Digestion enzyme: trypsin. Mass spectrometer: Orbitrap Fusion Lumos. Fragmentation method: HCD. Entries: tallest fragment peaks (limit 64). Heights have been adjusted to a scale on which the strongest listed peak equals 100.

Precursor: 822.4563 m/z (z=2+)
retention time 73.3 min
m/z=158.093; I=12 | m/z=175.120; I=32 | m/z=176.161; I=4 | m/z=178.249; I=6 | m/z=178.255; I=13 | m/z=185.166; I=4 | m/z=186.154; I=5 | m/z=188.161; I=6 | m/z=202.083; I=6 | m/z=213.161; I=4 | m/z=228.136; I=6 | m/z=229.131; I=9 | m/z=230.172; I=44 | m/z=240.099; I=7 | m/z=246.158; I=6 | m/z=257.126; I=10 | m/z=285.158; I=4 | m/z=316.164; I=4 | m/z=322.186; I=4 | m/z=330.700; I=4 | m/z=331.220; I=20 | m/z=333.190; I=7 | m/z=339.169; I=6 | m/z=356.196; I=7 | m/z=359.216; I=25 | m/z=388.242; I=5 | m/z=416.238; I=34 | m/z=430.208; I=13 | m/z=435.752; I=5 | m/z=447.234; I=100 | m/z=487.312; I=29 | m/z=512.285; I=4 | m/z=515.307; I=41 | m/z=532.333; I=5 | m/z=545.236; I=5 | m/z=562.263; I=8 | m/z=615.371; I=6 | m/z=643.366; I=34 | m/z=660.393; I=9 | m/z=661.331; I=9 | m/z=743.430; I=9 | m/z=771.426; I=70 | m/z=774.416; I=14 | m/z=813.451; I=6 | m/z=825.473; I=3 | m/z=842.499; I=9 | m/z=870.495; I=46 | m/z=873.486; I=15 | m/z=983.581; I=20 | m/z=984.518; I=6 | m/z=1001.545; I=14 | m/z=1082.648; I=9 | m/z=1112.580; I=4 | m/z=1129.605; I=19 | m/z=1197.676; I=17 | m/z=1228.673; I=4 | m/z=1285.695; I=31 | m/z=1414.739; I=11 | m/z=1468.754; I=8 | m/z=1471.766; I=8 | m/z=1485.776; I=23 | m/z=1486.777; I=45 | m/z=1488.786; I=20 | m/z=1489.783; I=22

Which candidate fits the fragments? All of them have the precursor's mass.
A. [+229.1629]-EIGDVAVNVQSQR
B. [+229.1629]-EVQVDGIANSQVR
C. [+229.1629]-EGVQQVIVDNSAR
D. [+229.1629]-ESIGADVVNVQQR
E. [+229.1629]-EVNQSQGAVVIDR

C, i.e. [+229.1629]-EGVQQVIVDNSAR.

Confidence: 99%
Matched peaks: 158.093 is y1-NH3, 175.120 is y1, 185.166 is int(VI-CO), 202.083 is int(NS), 213.161 is int(VI), 228.136 is int(VQ), 229.131 is y2-NH3, 230.172 is tag ion, 246.158 is y2, 257.126 is int(QQ), 285.158 is int(GVQ), 316.164 is y3-NH3, 331.220 is a1, 333.190 is y3, 356.196 is int(VQQ), 359.216 is b1, 388.242 is a2, 416.238 is b2, 430.208 is y4-NH3, 447.234 is y4, 487.312 is a3, 515.307 is b3, 545.236 is y5-NH3, 562.263 is y5, 615.371 is a4, 643.366 is b4, 661.331 is y6, 743.430 is a5, 771.426 is b5, 774.416 is y7, 813.451 is precursor-H2O(2+), 842.499 is a6, 870.495 is b6, 873.486 is y8, 983.581 is b7, 984.518 is y9-NH3, 1001.545 is y9, 1082.648 is b8, 1112.580 is y10-NH3, 1129.605 is y10, 1197.676 is b9, 1228.673 is y11, 1285.695 is y12